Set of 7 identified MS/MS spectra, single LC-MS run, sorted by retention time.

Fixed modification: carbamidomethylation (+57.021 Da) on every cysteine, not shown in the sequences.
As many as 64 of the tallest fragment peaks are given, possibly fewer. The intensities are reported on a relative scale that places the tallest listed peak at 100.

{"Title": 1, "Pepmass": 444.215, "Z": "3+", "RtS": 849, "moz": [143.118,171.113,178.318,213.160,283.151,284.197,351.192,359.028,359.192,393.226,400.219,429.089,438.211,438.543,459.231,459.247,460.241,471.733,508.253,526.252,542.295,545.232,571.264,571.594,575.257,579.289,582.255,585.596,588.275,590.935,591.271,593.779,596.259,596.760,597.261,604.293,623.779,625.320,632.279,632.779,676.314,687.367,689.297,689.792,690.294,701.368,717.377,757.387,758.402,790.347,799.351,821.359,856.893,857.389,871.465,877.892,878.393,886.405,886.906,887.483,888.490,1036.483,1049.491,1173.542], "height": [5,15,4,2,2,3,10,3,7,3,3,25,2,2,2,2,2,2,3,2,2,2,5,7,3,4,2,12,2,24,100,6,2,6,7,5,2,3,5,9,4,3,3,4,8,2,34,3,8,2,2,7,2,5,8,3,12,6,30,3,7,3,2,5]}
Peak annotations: 459.25 = y3 | 542.30 = z4 | 757.39 = z6 | 1049.49 = z8 | 593.78 = z9(2+) | 283.15 = c3 | 575.26 = c5 | 689.30 = c6 | 790.35 = c7 | 1036.48 = c9 | 1173.54 = c10 | 438.21 = precursor-18(3+) | 438.54 = precursor-17(3+)
Proposed peptides:
  AGHYENTVFHR (confidence 0.90)
Cleavages seen: 8 of 10; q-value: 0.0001

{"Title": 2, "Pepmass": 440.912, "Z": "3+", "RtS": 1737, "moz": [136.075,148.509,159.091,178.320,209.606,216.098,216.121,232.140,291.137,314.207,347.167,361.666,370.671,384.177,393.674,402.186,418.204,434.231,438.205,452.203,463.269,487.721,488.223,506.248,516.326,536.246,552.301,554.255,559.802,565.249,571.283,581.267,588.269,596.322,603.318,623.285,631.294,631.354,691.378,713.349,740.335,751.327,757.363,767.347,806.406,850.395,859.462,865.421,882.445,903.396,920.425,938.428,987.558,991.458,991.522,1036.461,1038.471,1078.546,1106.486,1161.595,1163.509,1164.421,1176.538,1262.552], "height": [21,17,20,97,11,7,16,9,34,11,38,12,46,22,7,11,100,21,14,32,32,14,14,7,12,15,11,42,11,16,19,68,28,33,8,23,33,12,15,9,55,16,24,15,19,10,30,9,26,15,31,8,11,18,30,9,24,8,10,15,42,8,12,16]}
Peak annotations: 516.33 = z5 | 631.35 = z6 | 859.46 = z8 | 987.56 = z9 | 559.80 = z10(2+) | 603.32 = z11(2+) | 463.27 = c4 | 232.14 = c4(2+) | 691.38 = c6 | 806.41 = c7 | 991.52 = c9 | 1078.55 = c10 | 596.32 = c11(2+)
Proposed peptides:
  VSMKDIDKGSLK (confidence 0.99)
Cleavages seen: 9 of 11; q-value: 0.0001

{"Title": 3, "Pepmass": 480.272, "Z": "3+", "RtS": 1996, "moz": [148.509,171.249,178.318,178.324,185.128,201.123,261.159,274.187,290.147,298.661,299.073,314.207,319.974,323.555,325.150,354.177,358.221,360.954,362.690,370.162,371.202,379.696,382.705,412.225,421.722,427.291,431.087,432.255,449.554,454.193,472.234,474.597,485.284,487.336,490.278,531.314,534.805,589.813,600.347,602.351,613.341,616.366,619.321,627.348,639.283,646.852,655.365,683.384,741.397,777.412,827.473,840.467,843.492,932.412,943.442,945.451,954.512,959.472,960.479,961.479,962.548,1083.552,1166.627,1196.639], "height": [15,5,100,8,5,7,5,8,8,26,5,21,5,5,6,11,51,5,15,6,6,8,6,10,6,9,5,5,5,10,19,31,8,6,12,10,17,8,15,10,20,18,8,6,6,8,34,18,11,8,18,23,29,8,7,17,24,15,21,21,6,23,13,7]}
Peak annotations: 616.37 = y5 | 358.22 = y6(2+) | 843.49 = y7 | 534.81 = y9(2+) | 627.35 = y11(2+) | 600.35 = z5 | 827.47 = z7 | 1166.63 = z10 | 683.38 = z12(2+) | 371.20 = b4 | 298.66 = b6(2+) | 362.69 = b7(2+) | 412.23 = b8(2+) | 646.85 = b12(2+) | 274.19 = c3 | 485.28 = c5 | 613.34 = c6 | 741.40 = c7 | 840.47 = c8 | 954.51 = c9 | 1083.55 = c10 | 1196.64 = c11 | 655.37 = c12(2+) | 354.18 = b4-17 | 290.15 = b6-17(2+) | 474.60 = precursor-17(3+)
Proposed peptides:
  GKANPQQVNELLK (confidence 0.99)
Cleavages seen: 12 of 12; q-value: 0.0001

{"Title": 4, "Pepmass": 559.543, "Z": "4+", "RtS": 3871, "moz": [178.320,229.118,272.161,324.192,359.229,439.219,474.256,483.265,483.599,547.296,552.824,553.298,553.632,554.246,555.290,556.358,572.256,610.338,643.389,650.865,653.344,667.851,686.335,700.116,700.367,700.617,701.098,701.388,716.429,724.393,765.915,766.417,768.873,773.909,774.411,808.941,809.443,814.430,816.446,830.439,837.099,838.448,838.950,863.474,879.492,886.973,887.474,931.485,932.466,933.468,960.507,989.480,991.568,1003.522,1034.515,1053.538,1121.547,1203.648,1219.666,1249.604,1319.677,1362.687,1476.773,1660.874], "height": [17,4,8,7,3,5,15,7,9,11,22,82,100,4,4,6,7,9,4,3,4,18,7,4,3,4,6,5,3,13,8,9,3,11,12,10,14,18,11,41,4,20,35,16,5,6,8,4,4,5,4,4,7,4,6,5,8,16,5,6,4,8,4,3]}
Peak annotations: 653.34 = z11(2+) | 932.47 = z16(2+) | 989.48 = z17(2+) | 931.49 = c8 | 650.87 = c11(2+) | 701.39 = c12(2+) | 765.92 = c13(2+) | 886.97 = c15(2+) | 960.51 = c16(2+) | 1053.54 = c18(2+) | 555.29 = precursor-17(4+) | 766.42 = c13(2+) M+1 | 887.47 = c15(2+) M+1
Proposed peptides:
  LKNLSQDDKLQTELEFEGK (confidence 0.90)
Cleavages seen: 9 of 18; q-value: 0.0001
Likely also present: EVLDDPKYGSQILAK/3 at m/z 559.30, with 229.12 = b2 | 572.26 = b5 | 716.43 = y7 | 879.49 = y8 | 1219.67 = y11

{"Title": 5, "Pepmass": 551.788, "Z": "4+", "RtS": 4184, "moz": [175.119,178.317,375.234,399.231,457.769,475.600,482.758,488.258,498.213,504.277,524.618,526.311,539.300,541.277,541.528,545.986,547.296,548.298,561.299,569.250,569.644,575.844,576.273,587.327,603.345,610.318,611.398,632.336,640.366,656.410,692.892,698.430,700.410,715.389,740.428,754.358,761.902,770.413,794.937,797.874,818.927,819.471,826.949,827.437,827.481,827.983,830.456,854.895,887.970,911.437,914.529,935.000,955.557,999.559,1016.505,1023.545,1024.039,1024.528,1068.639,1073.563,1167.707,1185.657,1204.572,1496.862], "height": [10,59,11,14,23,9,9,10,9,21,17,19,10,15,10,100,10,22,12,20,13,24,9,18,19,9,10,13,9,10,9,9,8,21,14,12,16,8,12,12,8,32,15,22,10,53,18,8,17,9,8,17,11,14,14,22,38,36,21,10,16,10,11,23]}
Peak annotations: 175.12 = y1 | 498.21 = y3 | 569.25 = y4 | 754.36 = z13(2+) | 797.87 = z14(2+) | 854.90 = z16(2+) | 911.44 = z17(2+) | 1016.51 = z19(2+) | 761.90 = b15(2+) | 569.64 = b17(3+) | 611.40 = c6 | 698.43 = c7 | 770.41 = c15(2+)
Proposed peptides:
  RLPLGGSRDEIAAEGIACYR (confidence 0.90)
Cleavages seen: 9 of 19; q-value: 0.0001

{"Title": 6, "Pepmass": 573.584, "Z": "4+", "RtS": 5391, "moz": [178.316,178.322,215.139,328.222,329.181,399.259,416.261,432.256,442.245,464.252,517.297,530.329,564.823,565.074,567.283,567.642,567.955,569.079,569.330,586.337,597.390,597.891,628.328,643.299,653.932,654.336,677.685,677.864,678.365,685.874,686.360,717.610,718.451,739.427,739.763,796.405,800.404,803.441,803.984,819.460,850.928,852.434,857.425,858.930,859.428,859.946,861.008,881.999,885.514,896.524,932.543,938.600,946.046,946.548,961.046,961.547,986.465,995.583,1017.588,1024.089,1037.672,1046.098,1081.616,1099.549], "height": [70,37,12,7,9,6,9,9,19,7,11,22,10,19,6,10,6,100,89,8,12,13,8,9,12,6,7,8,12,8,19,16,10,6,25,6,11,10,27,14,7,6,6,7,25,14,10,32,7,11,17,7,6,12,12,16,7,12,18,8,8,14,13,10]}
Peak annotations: 517.30 = y5 | 685.87 = y13(2+) | 686.36 = z7 | 800.40 = z8 | 857.43 = z9 | 986.47 = z10 | 1099.55 = z11 | 628.33 = z12(2+) | 677.86 = z13(2+) | 882.00 = z17(2+) | 946.05 = z18(2+) | 995.58 = z19(2+) | 1024.09 = z20(2+) | 530.33 = c5 | 938.60 = c9 | 1037.67 = c10 | 597.39 = c11(2+) | 653.93 = c12(2+) | 718.45 = c13(2+) | 803.98 = c15(2+) | 861.01 = c16(2+) | 896.52 = c17(2+) | 961.05 = c18(2+) | 1017.59 = c19(2+) | 1046.10 = c20(2+) | 569.08 = precursor-18(4+) | 569.33 = precursor-17(4+) | 597.89 = c11(2+) M+1 | 678.37 = z13(2+) M+1 | 946.55 = z18(2+) M+1 | 961.55 = c18(2+) M+1
Proposed peptides:
  EVGVKIPVVVRLEGNNAELGAK (confidence 0.99)
Cleavages seen: 16 of 21; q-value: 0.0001

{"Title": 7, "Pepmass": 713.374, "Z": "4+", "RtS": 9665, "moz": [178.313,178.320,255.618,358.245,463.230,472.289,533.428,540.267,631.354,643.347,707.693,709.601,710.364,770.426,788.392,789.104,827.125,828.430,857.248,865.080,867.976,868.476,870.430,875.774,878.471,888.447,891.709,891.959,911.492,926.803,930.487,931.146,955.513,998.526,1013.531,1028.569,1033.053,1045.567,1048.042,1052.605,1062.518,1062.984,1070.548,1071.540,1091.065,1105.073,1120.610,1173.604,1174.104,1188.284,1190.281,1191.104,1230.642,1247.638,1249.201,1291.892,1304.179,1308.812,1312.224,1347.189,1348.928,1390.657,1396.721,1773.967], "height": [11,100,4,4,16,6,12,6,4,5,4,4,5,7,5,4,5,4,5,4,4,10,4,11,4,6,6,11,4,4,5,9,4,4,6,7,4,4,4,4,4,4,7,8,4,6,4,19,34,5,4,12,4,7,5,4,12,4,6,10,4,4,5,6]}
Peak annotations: 867.98 = y15(2+) | 643.35 = z5 | 828.43 = z7 | 540.27 = z9(2+) | 1247.64 = z22(2+) | 358.25 = c3 | 472.29 = c4 | 788.39 = c7 | 955.51 = c17(2+) | 1048.04 = c19(2+) | 1105.07 = c20(2+) | 1173.60 = c21(2+) | 1347.19 = c24(2+) | 1174.10 = c21(2+) M+1
Proposed peptides:
  LLNNSNDLMTSVNLLLHNANHLFSR (confidence 0.90)
Cleavages seen: 11 of 24; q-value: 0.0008

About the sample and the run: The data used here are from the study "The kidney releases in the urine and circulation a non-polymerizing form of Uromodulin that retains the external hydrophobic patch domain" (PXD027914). Sample conditions: organism: Homo sapiens; method: Orbitrap Fusion Lumos, trypsin digest, EThcD. The protease used was trypsin. Acquired with EThcD fragmentation.